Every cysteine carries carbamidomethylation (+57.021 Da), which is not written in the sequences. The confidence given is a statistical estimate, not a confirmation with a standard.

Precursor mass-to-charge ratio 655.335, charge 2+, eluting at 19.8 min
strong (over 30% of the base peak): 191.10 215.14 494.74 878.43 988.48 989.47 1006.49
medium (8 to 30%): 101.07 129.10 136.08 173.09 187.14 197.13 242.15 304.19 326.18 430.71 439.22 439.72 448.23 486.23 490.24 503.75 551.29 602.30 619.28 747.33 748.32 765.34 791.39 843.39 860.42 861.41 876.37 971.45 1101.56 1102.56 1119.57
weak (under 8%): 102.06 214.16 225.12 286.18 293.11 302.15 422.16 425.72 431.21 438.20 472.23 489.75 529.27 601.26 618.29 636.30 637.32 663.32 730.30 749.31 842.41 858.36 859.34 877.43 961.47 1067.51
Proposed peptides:
1) QSKYEELQITA (prob. 99%)
Modifications: none
Calculated monoisotopic mass: 1308.6561 Da
Matched intensity: 76%
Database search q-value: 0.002
Taxon: Homo sapiens
Specificity: one end was not made by the enzyme
Order taken from the database: Q1-E5, T10-A11
Peak labels: 101.07 [a1]; 102.06 [Imm-E]; 136.08 [Imm-Y]; 173.09 [y2-H2O]; 187.14 [internal IT-CO]; 191.10 [y2]; 197.13 [internal IT-H2O]; 214.16 [internal LQ-CO]; 215.14 [internal IT]; 242.15 [internal LQ]; 286.18 [y3-H2O]; 293.11 [internal YE]; 304.19 [y3]; 422.16 [internal YEE]; 430.71 [b7-H2O++]; 431.21 [b7-NH3++]; 439.72 [b7++]; 494.74 [b8-H2O++]; 503.75 [b8++]; 551.29 [b9-H2O++]; 602.30 [b10-NH3++]; 618.29 [b5-H2O]; 619.28 [b5-NH3]; 636.30 [b5]; 747.33 [b6-H2O]; 748.32 [b6-NH3]; 765.34 [b6]; 860.42 [b7-H2O]; 861.41 [b7-NH3]; 878.43 [b7]; 988.48 [b8-H2O]; 989.47 [b8-NH3]; 1006.49 [b8]; 1101.56 [b9-H2O]; 1102.56 [b9-H2O isotope]; 1119.57 [b9]

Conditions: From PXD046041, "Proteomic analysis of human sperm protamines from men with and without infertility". Sampled organism(s): Homo sapiens. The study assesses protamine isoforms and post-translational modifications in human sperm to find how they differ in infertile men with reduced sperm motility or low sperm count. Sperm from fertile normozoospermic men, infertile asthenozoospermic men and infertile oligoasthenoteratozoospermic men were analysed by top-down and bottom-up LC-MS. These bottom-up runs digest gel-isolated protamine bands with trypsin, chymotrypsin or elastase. The sample: material: sperm; extract: acid-extracted protamines, gel bands of protamine 1 and 2. Proteolytic enzyme: chymotrypsin. Data acquired on Orbitrap Fusion Lumos.